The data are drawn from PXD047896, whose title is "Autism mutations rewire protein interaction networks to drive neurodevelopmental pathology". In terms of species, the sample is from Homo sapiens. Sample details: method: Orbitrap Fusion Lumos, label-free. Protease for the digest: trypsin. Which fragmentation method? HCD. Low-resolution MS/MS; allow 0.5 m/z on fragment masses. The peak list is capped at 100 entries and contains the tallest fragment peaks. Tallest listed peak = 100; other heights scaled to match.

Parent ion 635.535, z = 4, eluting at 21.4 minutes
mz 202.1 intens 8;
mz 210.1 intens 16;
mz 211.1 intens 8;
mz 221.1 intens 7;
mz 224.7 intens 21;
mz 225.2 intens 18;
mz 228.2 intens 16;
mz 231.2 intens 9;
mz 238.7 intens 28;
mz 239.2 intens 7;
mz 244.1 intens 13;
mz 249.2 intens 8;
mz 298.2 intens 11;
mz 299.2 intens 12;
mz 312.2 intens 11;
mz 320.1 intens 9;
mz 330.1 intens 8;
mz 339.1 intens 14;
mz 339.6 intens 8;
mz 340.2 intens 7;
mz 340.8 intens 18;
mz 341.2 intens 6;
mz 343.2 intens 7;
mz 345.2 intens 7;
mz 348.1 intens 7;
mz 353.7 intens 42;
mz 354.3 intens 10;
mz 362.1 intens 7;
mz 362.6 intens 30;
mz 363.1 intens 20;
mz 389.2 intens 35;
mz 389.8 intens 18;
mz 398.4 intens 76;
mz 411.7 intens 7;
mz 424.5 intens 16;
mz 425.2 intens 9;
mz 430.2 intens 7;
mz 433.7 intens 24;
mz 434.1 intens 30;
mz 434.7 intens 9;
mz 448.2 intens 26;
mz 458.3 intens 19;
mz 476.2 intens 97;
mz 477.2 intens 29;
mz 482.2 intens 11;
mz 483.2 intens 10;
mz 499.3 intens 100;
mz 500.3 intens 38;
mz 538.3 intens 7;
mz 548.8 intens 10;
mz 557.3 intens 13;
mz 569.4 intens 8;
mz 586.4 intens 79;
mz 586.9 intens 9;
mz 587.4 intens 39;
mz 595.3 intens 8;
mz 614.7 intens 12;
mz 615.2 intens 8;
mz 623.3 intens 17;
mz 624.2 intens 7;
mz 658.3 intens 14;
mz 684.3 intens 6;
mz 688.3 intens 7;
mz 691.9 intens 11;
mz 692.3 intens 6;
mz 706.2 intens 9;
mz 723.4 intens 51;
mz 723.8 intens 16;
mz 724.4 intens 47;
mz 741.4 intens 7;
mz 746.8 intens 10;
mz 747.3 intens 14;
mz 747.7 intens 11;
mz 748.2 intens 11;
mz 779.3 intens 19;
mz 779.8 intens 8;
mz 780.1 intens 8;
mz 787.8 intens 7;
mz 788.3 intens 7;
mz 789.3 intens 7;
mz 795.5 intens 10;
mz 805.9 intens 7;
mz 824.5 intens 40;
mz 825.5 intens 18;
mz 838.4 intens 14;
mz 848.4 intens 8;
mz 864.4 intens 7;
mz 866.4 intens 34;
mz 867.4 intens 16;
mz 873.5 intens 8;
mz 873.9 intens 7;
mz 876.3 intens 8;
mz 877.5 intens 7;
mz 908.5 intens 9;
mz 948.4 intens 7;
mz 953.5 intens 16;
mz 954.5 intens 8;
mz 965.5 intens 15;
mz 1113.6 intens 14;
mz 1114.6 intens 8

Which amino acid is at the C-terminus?
Arginine (R)

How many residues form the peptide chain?
23 residues long.

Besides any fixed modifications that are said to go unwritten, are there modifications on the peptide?
Yes. The peptide carries the following: oxidation on M13 and carbamidomethylation on C15.

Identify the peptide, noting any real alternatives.
- HSGGHFTAAVQAM[Oxidation]DC[Carbamidomethyl]ETHSPQVR [99%]

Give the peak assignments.
b2 225.2; b5++ 238.7; b6++ 312.2; b4 339.1; b12+++ or b8-H2O++ 389.2; b8++ 398.4; b9++ 434.1; a5 448.2; b5-H2O 458.3; b5 476.2; b5 isotope 477.2; y4 499.3; y4 isotope 500.3; b11-H2O++ 538.3; y9++ 557.3; y5-NH3 569.4; y5 586.4; a6 595.3; b6 623.3; b6 isotope 624.2; y11++ 688.3; y6 723.4; y12++ 723.8; y13++ 787.8; y7 824.5; y7 isotope 825.5; a9 838.4; b9-H2O 848.4; b9 866.4; b9 isotope 867.4; y16++ 908.5; y8 953.5; y8 isotope 954.5; b10 965.5; y9 1113.6; y9 isotope 1114.6

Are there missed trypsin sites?
No, none.

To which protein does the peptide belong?
Dual specificity tyrosine-phosphorylation-regulated kinase 1A (DYRK1A, Q13627), residues 537 to 559.

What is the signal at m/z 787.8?
The ion at m/z 787.8 is y13++, corresponding to the last 13 residues (QAMDCETHSPQVR), charge 2+.

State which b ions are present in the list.
b2, b4, b5, b6, b8, b9 and b10.